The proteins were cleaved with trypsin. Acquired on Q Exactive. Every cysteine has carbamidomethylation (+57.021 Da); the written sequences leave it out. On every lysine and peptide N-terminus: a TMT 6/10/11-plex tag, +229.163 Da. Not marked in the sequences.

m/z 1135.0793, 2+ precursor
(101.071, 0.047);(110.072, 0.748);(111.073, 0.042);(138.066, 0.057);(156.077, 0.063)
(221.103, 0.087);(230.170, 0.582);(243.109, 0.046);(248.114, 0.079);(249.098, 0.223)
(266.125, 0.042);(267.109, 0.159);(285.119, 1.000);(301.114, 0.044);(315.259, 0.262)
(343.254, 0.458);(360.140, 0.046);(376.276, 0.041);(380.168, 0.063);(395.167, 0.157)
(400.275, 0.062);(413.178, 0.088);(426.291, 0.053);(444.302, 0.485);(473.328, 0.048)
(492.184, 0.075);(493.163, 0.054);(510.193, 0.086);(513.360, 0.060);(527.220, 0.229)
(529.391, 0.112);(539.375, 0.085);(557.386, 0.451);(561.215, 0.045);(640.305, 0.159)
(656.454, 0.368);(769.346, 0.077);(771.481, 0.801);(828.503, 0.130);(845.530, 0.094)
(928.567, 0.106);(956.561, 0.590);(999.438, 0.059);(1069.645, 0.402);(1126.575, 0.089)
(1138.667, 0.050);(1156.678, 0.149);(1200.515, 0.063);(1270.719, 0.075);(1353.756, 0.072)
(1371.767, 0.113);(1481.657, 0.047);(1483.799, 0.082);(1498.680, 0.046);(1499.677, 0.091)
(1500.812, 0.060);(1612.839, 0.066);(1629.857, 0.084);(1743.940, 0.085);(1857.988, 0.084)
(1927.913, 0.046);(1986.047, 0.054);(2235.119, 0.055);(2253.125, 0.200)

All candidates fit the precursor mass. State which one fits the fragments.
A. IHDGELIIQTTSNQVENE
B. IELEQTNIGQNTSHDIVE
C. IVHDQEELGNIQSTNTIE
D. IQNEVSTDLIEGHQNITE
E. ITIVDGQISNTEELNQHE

E
Matches among the b and y ions: 1 for A, 1 for B, 1 for C, 1 for D and 21 for E.

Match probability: 0.99
Annotated peaks: {"285.119": "y2", "413.178": "y3", "527.220": "y4", "640.305": "y5", "769.346": "y6", "999.438": "y8", "1200.515": "y10", "1498.680": "y13", "343.254": "b1", "444.302": "b2", "557.386": "b3", "656.454": "b4", "771.481": "b5", "828.503": "b6", "956.561": "b7", "1069.645": "b8", "1156.678": "b9", "1270.719": "b10", "1371.767": "b11", "1500.812": "b12", "1629.857": "b13", "267.109": "y2-H2O", "395.167": "y3-H2O", "510.193": "y4-NH3", "1481.657": "y13-NH3", "426.291": "b2-H2O", "539.375": "b3-H2O", "1138.667": "b9-H2O", "1353.756": "b11-H2O", "1612.839": "b13-NH3", "315.259": "a1", "529.391": "a3", "928.567": "a7", "1126.575": "prec-NH3++", "243.109": "internal NQ", "266.125": "internal QH", "301.114": "internal DGQ", "360.140": "internal TEE", "380.168": "internal NQH", "101.071": "immonium Q", "110.072": "immonium H", "230.170": "tag ion", "111.073": "immonium H iso1"}